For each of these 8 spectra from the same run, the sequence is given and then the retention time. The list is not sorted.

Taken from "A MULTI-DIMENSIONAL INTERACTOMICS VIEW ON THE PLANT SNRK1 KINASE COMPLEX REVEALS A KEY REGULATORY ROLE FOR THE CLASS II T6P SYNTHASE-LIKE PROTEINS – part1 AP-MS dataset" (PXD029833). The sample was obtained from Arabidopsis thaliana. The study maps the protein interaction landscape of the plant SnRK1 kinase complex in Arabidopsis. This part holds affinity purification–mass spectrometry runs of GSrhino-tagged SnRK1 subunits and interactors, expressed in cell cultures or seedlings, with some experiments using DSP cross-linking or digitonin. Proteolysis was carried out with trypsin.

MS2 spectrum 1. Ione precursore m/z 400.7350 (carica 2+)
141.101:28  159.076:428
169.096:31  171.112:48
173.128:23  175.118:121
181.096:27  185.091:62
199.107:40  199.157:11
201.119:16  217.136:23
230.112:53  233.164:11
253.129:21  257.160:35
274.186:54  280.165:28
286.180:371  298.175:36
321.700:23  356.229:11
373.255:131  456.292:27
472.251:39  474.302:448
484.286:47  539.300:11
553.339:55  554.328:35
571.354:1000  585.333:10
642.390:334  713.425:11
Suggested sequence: SAAPTVVR
Confidence: high
Other contenders: none found
Matched peaks: 141.101 (int. AP-CO); 159.076 (b(2)); 169.096 (int. AP); 171.112 (int. PT-CO); 175.118 (y(1)); 181.096 (int. PT-H2O); 199.107 (int. PT); 230.112 (b(3)); 257.160 (y(2)-NH3); 274.186 (y(2)); 280.165 (int. PTV-H2O); 286.180 (y(5)²⁺); 298.175 (int. PTV); 321.700 (y(6)²⁺); 356.229 (y(3)-NH3); 373.255 (y(3)); 456.292 (y(4)-H2O); 474.302 (y(4)); 553.339 (y(5)-H2O); 554.328 (y(5)-NH3); 571.354 (y(5)); 642.390 (y(6)); 713.425 (y(7))
tR = 30.4 min

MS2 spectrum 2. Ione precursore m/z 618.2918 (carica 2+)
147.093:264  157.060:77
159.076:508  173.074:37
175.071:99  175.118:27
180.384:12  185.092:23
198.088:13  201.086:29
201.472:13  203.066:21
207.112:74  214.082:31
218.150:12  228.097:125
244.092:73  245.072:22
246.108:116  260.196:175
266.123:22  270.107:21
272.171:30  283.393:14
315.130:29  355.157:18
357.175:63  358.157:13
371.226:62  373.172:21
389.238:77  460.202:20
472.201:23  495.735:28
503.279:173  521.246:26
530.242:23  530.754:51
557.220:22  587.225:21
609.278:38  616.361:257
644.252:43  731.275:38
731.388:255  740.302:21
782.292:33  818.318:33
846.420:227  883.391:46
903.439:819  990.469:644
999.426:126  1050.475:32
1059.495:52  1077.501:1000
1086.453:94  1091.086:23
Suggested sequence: SASSGDDLNEIK
Confidence: high
Other contenders: none found
Matched peaks: 157.060 (int. SS-H2O); 159.076 (b(2)); 175.071 (int. SS); 228.097 (b(3)-H2O); 244.092 (int. NE); 246.108 (b(3)); 260.196 (y(2)); 315.130 (b(4)-H2O); 357.175 (int. LNE); 371.226 (y(3)-H2O); 389.238 (y(3)); 472.201 (int. DLNE); 495.735 (y(9)²⁺); 503.279 (y(4)); 530.242 (y(10)-H2O²⁺); 609.278 (p-H2O²⁺); 616.361 (y(5)); 731.388 (y(6)); 846.420 (y(7)); 903.439 (y(8)); 990.469 (y(9)); 1059.495 (y(10)-H2O); 1077.501 (y(10))
tR = 33.1 min

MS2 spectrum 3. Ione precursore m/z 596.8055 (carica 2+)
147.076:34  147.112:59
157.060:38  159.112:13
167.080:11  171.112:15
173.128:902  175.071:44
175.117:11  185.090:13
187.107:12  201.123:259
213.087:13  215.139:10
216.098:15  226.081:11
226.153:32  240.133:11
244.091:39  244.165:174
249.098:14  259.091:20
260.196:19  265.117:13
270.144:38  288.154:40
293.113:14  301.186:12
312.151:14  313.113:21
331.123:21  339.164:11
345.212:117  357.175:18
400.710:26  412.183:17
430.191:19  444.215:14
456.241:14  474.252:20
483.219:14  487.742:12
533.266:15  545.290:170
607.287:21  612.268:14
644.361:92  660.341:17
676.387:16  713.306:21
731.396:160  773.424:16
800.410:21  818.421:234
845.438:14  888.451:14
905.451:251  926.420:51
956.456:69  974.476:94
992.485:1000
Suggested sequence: SLSSSSVAETPK
Confidence: high
Other contenders: none found
Matched peaks: 147.076 (int. SS-CO); 147.112 (y(1)); 157.060 (int. SS-H2O); 159.112 (int. SV-CO); 171.112 (int. VA); 173.128 (a(2)); 175.071 (int. SS); 187.107 (int. SV); 201.123 (b(2)); 226.153 (y(2)-H2O); 244.165 (y(2)); 270.144 (b(3)-H2O); 288.154 (b(3)); 345.212 (y(3)); 357.175 (b(4)-H2O); 400.710 (y(8)-H2O²⁺); 456.241 (y(4)-H2O); 474.252 (y(4)); 487.742 (y(10)-H2O²⁺); 545.290 (y(5)); 644.361 (y(6)); 731.396 (y(7)); 800.410 (y(8)-H2O); 818.421 (y(8)); 905.451 (y(9)); 974.476 (y(10)-H2O); 992.485 (y(10))
tR = 31.5 min

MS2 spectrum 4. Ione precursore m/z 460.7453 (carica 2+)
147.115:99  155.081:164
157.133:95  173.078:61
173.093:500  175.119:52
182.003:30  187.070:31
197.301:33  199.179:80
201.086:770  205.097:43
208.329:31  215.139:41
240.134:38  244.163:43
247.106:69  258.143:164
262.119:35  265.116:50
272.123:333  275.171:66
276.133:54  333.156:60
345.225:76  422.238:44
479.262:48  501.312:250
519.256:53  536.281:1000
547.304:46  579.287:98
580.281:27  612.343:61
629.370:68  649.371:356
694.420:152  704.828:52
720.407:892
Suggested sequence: AEAIGGFQK
Confidence: high
Other contenders: none found
Matched peaks: 147.115 (y(1)); 173.093 (a(2)); 201.086 (b(2)); 205.097 (int. GF); 240.134 (y(4)²⁺); 258.143 (y(2)-NH3); 262.119 (int. GGF); 272.123 (b(3)); 275.171 (y(2)); 276.133 (int. FQ); 333.156 (int. GFQ); 422.238 (y(3)); 479.262 (y(4)); 519.256 (y(5)-NH3); 536.281 (y(5)); 649.371 (y(6)); 720.407 (y(7))
tR = 34.0 min

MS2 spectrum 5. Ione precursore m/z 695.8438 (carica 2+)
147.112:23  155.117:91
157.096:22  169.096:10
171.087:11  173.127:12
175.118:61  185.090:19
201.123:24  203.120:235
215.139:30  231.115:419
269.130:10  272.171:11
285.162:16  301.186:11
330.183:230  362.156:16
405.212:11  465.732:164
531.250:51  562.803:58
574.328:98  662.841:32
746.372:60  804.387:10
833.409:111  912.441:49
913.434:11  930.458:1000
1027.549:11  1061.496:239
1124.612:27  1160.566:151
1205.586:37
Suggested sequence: VMVMPSGDQGTIR
Confidence: high
Other contenders: none found
Matched peaks: 157.096 (int. PS-CO); 175.118 (y(1)); 185.090 (int. PS); 203.120 (a(2)); 215.139 (int. TI); 231.115 (b(2)); 330.183 (b(3)); 362.156 (int. MVM); 465.732 (y(9)²⁺); 531.250 (y(10)²⁺); 574.328 (y(5)); 746.372 (y(7)); 833.409 (y(8)); 912.441 (y(9)-H2O); 913.434 (y(9)-NH3); 930.458 (y(9)); 1061.496 (y(10)); 1160.566 (y(11))
tR = 38.0 min

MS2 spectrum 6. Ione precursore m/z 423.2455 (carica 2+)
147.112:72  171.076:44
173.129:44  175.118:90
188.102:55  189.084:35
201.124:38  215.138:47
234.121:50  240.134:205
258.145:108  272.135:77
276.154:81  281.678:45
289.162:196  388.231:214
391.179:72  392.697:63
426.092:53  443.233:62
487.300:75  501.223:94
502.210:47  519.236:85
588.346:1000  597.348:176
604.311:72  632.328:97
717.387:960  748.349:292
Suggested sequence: KETVVGGR
Confidence: high
Other contenders: none found
Matched peaks: 173.129 (int. TV-CO); 175.118 (y(1)); 201.124 (int. TV); 240.134 (b(2)-H2O); 258.145 (b(2)); 272.135 (y(3)-NH3); 289.162 (y(3)); 388.231 (y(4)); 487.300 (y(5)); 588.346 (y(6)); 717.387 (y(7))
tR = 26.4 min

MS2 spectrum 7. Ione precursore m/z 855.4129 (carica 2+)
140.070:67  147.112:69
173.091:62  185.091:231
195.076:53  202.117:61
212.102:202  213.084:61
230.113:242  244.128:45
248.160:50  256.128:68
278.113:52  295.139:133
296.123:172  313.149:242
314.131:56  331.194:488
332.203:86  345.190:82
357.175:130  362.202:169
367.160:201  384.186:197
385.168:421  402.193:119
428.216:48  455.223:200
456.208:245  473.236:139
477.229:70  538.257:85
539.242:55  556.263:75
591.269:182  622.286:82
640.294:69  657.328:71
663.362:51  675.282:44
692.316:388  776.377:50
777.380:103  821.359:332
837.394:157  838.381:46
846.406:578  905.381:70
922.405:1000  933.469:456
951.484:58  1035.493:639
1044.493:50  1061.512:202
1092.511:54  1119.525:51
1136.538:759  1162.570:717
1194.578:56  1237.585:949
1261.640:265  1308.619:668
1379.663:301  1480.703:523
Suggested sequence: QTTAATTITETNDNTK
Confidence: high
Other contenders: none found
Matched peaks: 147.112 (y(1)); 173.091 (int. TA); 202.117 (a(2)); 212.102 (b(2)-H2O); 213.084 (b(2)-NH3); 230.113 (b(2)); 244.128 (int. TAA); 248.160 (y(2)); 313.149 (b(3)-H2O); 314.131 (b(3)-NH3); 362.202 (y(3)); 384.186 (b(4)-H2O); 385.168 (b(4)-NH3); 402.193 (b(4)); 455.223 (b(5)-H2O); 456.208 (b(5)-NH3); 473.236 (b(5)); 477.229 (y(4)); 556.263 (b(6)-H2O); 591.269 (y(5)); 675.282 (y(6)-NH3); 692.316 (y(6)); 821.359 (y(7)); 846.406 (p-H2O²⁺); 905.381 (y(8)-NH3); 922.405 (y(8)); 1035.493 (y(9)); 1119.525 (y(10)-NH3); 1136.538 (y(10)); 1237.585 (y(11)); 1308.619 (y(12)); 1379.663 (y(13)); 1480.703 (y(14))
tR = 31.4 min

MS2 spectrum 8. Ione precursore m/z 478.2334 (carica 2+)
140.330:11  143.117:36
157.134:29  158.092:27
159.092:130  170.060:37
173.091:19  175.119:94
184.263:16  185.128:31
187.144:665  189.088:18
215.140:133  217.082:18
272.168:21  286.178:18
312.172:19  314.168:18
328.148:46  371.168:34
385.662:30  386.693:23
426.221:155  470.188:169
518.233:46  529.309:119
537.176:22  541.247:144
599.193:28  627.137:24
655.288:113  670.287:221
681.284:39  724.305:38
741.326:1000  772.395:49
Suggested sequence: TLAEDNHR
Confidence: high
Other contenders: none found
Matched peaks: 157.134 (int. LA-CO); 158.092 (y(1)-NH3); 175.119 (y(1)); 185.128 (int. LA); 187.144 (a(2)); 215.140 (b(2)); 286.178 (b(3)); 312.172 (y(2)); 314.168 (int. LAE); 371.168 (y(6)²⁺); 426.221 (y(3)); 541.247 (y(4)); 670.287 (y(5)); 724.305 (y(6)-NH3); 741.326 (y(6))
tR = 25.9 min